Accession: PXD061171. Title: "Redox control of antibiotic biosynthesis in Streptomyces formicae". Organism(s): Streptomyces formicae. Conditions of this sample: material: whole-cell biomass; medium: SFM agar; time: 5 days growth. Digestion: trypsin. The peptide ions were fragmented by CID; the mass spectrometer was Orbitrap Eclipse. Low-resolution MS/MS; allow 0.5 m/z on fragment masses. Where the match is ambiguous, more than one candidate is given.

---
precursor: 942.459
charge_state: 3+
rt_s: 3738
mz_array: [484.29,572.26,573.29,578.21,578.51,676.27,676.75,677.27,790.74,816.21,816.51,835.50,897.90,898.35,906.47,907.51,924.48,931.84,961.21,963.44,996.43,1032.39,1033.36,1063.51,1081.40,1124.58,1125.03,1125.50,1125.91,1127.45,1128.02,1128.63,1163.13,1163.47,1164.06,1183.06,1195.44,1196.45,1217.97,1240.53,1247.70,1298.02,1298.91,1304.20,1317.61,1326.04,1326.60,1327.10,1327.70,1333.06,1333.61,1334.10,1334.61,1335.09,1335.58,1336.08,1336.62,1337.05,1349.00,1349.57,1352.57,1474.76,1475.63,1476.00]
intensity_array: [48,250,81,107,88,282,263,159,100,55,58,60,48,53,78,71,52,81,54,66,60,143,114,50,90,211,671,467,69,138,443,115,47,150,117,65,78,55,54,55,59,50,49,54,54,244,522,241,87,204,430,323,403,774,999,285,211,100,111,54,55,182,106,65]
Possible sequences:
1. [TMTpro]-SADSGLAGPGELDRYPYAEAPGGDR (99%)
Modified residues: a TMTpro tag on the N-terminus | Share of listed intensity explained: 34% | Backbone bonds with an ion: 12 of 24 | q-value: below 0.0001 | Protein match: Transcriptional regulator, GntR family (KY5_5952, A0A291QGN5) | Location: 7-31 | Observed mass: 2824.355 Da | Order taken from the database: S1-D3, G5-L6, P9-E11, L12-D13, P16-E19, P21-D24
Peak identities:
484.29  y5-NH3
572.26  y6
573.29  y6 M+1
578.21  b3
676.27  y12++
790.74  y14++
816.21  b14++
835.50  b6
906.47  b7
931.84  y17++
963.44  b8
1032.39  y10
1033.36  y10 M+1
1081.40  y21++
1125.03  y22++
1128.02  b19++
1163.47  b20++
1195.44  y11
1196.45  y11 M+1
1326.60  b24++
1474.76  b13
1475.63  b13 M+1